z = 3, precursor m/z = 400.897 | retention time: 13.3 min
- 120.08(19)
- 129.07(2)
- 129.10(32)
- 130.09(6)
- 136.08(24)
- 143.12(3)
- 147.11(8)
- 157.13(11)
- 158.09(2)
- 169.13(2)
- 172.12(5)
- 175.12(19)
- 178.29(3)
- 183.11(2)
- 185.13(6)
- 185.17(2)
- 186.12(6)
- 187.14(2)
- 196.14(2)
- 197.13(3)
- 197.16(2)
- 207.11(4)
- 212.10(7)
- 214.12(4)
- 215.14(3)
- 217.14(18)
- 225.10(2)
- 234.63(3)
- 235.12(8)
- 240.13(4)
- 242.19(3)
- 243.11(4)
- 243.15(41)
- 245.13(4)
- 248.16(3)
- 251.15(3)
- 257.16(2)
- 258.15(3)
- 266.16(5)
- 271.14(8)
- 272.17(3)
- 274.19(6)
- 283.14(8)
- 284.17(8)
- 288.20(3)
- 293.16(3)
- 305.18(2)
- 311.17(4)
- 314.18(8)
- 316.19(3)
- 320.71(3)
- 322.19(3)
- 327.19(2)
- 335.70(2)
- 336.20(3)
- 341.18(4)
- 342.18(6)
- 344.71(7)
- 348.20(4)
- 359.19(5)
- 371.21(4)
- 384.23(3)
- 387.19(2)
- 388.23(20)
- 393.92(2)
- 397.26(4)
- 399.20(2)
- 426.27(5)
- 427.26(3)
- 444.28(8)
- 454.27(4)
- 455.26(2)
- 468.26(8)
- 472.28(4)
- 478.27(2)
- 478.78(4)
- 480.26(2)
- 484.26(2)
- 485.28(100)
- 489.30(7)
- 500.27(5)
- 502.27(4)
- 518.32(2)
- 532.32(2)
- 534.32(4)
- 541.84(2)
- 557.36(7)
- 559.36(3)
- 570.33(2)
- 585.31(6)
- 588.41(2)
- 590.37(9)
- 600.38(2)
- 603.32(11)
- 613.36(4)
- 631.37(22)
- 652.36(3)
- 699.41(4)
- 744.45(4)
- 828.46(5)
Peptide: MIKETLPNVR
Estimated confidence: 0.99
Other contenders: -
Modified residues: none | Chemical formula: C52H93N15O15S | Calculated monoisotopic mass: 1199.6696 Da | Organism: Mus musculus | Precursor neutral mass: 1199.669 Da | Order not fixed by the main ion series: M1-I2
Identified fragments:
- y1-NH3, 158.09
- y1, 175.12
- NV-CO internal, 186.12
- TL-CO internal, 187.14
- TL-H2O internal, 197.13
- PN internal, 212.10
- NV internal, 214.12
- TL internal, 215.14
- a2, 217.14
- y4-NH3++, 234.63
- KE-H2O internal, 240.13
- IK internal, 242.19
- y4++, 243.15
- b2, 245.13
- y2-NH3, 257.16
- KE internal, 258.15
- y2, 274.19
- b5-H2O++, 293.16
- PNV internal, 311.17
- KET-H2O internal, 341.18
- KET internal, 359.19
- y3-NH3, 371.21
- y3, 388.23
- y4-NH3, 468.26
- IKET internal, 472.28
- y8++, 478.78
- b4-H2O, 484.26
- y4, 485.28
- b4, 502.27
- b5-H2O, 585.31
- b5, 603.32
- y6, 699.41
- y7, 828.46

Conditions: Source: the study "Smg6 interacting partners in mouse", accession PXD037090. Sample: Mus musculus. Sample conditions: material: chromatoid body from testis; genotype: control (Smg6 floxed, Ngn3-Cre negative); extract: DDX4 immunoprecipitation (chromatoid body isolation). Digested with trypsin. Fragmentation was carried out by HCD, with LTQ Orbitrap Elite as the instrument.